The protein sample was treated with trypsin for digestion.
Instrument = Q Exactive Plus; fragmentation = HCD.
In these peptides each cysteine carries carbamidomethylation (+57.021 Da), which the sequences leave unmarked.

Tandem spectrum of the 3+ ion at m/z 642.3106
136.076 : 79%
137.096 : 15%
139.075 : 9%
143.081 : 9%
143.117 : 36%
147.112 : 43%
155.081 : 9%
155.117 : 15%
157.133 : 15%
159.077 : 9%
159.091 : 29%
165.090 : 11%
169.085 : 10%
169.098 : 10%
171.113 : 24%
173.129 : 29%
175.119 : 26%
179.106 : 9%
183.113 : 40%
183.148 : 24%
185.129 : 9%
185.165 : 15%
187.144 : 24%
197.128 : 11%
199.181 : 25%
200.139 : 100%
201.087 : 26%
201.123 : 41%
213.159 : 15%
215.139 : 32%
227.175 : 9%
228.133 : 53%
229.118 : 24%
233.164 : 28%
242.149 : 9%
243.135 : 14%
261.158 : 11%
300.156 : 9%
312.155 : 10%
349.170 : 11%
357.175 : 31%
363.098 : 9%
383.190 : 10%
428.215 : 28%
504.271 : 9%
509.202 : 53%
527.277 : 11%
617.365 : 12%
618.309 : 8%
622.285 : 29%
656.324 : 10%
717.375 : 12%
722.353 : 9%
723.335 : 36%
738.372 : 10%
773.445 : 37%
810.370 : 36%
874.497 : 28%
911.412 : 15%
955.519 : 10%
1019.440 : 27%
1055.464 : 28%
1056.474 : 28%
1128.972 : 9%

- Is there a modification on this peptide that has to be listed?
  Modifications to report: none.

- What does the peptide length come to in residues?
  It has 18 residues.

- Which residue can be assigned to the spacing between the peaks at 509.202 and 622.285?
  Subtraction gives 113.083, which matches the residue mass of leucine or isoleucine (L/I) (113.084).

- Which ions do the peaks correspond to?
  147.112 [y_1 +K], 349.170 [y_3 +SD], 509.202 [y_4 +C], 622.285 [y_5 +I], 723.335 [y_6 +T], 810.370 [y_7 +S], 911.412 [y_8 +T], 1055.464 [y_10 +GS], 228.133 [b_2 +NL], 357.175 [b_3 +E], 428.215 [b_4 +A], 527.277 [b_5 +V], 656.324 [b_6 +E], 200.139 [a_2], 300.156 [EAV internal], 363.098 [CSD internal], 1056.474 [y_10 iso1]

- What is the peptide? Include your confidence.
  NLEAVETLGSTSTICSDK (secure)

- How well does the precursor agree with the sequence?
  The m/z should be 642.3105 in theory, so the error is +0.2 ppm.

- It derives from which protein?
  Sodium/potassium-transporting ATPase subunit alpha-1 (Atp1a1, Q8VDN2), residues 360 to 377; it is shared, with other genes numbering 3.

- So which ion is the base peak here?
  For m/z 200.139, the assignment is a_2: the first 2 residues (NL), charge 1+, minus CO.

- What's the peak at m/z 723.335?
  m/z 723.335 is labelled y_6, which refers to the last 6 residues (TICSDK), charge 1+.